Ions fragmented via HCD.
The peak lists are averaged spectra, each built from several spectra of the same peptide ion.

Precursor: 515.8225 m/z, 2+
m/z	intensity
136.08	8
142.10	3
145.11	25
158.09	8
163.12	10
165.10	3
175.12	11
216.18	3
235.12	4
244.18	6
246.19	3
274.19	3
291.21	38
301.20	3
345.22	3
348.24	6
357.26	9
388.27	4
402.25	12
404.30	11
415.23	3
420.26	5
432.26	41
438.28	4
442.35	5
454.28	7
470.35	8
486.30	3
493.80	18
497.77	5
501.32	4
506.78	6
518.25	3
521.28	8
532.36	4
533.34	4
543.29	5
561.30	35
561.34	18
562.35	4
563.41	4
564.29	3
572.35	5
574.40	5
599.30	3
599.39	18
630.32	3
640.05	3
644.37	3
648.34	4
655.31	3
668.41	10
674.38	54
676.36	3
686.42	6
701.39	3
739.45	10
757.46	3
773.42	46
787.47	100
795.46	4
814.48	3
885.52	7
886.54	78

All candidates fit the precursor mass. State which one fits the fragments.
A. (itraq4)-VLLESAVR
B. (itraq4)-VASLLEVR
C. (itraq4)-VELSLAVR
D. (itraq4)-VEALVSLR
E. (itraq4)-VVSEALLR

Answer: A, (itraq4)-VLLESAVR. How many b and y ions match? 13 for A, 6 for B, 8 for C, 3 for D and 4 for E.

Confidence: very high
Fragment assignments: tag ion (145.11) | y1-NH3 (158.09) | y1 (175.12) | a1 (216.18) | b1 (244.18) | y2 (274.19) | y3 (345.22) | b2 (357.26) | y4-NH3 (415.23) | y4 (432.26) | a3 (442.35) | b3 (470.35) | y5-H2O (543.29) | y5 (561.30) | b4 (599.39) | b5-H2O (668.41) | y6 (674.38) | b5 (686.42) | b6-H2O (739.45) | b6 (757.46) | y7 (787.47)